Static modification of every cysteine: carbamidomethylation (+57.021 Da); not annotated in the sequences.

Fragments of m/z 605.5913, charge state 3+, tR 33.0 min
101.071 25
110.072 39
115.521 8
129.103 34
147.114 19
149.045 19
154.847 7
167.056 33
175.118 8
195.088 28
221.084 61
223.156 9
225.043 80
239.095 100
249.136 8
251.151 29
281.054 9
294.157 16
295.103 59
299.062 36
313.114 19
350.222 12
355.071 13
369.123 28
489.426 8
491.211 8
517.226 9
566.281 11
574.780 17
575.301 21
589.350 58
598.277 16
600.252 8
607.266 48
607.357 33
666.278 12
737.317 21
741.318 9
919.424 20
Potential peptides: unidentified
Neutral mass: 1813.752 Da

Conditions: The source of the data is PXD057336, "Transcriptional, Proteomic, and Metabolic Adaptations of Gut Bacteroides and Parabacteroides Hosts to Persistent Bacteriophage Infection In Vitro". Proteins were proteolysed with trypsin. Tandem mass spectra were obtained on Orbitrap Exploris 480 by means of HCD fragmentation.